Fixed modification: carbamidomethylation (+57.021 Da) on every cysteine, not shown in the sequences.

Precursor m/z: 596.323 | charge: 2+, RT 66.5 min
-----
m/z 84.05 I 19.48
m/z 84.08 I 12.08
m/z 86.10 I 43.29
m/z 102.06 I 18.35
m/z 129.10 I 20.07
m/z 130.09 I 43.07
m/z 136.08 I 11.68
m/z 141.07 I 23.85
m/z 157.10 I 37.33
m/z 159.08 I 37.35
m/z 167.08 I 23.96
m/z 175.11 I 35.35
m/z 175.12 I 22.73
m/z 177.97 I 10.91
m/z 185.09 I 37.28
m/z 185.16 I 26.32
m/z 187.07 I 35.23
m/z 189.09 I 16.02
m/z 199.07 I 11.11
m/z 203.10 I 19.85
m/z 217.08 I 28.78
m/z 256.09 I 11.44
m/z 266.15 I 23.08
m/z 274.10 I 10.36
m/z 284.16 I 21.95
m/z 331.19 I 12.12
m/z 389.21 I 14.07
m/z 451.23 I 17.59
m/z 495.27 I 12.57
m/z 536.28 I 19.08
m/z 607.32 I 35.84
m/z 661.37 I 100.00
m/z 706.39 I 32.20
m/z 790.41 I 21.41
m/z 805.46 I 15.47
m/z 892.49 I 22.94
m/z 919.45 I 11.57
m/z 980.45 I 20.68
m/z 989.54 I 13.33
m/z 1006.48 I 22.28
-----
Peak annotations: 389.21 is y3 +NQK, 536.28 is y4 +F, 607.32 is y5 +A, 706.39 is y6 +V, 805.46 is y7 +V, 892.49 is y8 +S, 989.54 is y9 +P, 495.27 is y9^2, 203.10 is b2 +TT, 129.10 is y1-H2O, 130.09 is y1-NH3, 185.09 is b2-H2O, 175.11 is a2, 266.15 is internal PSV-H2O, 284.16 is internal PSV, 84.05 is imm(Q-NH3), 84.08 is imm(K-NH3)
Proposed peptide: TTPSVVAFNQK, very strong
Modifications: none
Formula: C53H86N14O17
Calculated mass: 1190.6295 Da
Matched intensity: 41%
Cleavages seen: 7 of 10
Measured neutral mass: 1190.631 Da
Residues whose order the peaks leave open: N9-K11
Another precursor seems to contribute: GESEEPIFER, charge 2, m/z 596.78; its peaks: 175.12 is y1, 187.07 is b2, 274.10 is b3, 451.23 is y3, 661.37 is y5, 790.41 is y6, 919.45 is y7, 1006.48 is y8

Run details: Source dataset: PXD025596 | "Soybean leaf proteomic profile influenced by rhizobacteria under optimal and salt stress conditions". The sample was prepared from Glycine max. Recorded for this sample: material: leaf; setting: growth chamber, vermiculite; time: 28 days after planting. For digestion, trypsin was used. The spectra were recorded on Q Exactive HF.